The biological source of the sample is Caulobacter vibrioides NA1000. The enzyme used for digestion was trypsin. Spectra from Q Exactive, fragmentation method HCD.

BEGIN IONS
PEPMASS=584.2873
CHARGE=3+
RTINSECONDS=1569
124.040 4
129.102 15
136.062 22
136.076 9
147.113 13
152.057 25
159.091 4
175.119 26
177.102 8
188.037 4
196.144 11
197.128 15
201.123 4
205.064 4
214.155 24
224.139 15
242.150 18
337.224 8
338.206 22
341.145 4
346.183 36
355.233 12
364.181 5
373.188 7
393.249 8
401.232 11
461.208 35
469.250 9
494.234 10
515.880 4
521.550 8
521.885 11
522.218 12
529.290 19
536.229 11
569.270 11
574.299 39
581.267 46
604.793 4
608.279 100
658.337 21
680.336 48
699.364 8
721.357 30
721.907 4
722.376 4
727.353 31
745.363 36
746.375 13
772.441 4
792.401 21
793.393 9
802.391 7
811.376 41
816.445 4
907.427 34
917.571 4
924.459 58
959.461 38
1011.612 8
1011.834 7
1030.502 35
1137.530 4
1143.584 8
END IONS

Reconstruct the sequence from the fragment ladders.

The 3+ precursor at m/z 584.2873 corresponds to a neutral mass of 1749.840 Da.

y series from the C-terminal end, starting value H2O + H+ (19.018):
y1 175.119: +156.101 = R
y3 346.183: +171.064 = maybe G + N; order not shown
y4 461.208: +115.025 = D
y5 608.279: +147.071 = F
y6 721.357: +113.078 = L/I
y7 792.401: +71.044 = A
y8 907.427: +115.026 = D
What is left from the last y ion to MH+: 843.42 = a gap (residues unknown)

b series, read from the N-terminus, starting from a proton (1.007):
b 401.232: +400.225 = a gap (residues unknown)
b 529.290: +128.058 = Q
b 658.337: +129.047 = E
b 745.363: +87.026 = S
b 959.461: +214.098 = maybe D + V; order not shown
b 1030.502: +71.041 = A
b 1143.584: +113.082 = L/I

Joining the ladders at b 745.363 and y 907.427: 99.06 = V

Result: <400.225>QESVDALFD<171.064>R, incomplete where a mass is shown. Read L as L or I.

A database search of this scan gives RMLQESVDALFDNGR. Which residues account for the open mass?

RML accounts for the 400.225 gap (calc. 400.226).
NG accounts for the 171.064 gap (calc. 171.064).
The peptide's calculated mass is 1749.847 Da.

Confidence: high
Explained peaks:
* 175.119 = y1
* 201.123 = b3^2+
* 214.155 = LQ-28 internal
* 242.150 = LQ internal
* 346.183 = y3
* 364.181 = b6-18^2+
* 373.188 = b6^2+
* 401.232 = b3
* 461.208 = y4
* 529.290 = b4
* 608.279 = y5
* 658.337 = b5
* 721.357 = y6
* 727.353 = b6-18
* 745.363 = b6
* 792.401 = y7
* 907.427 = y8
* 959.461 = b8
* 1030.502 = b9
* 1143.584 = b10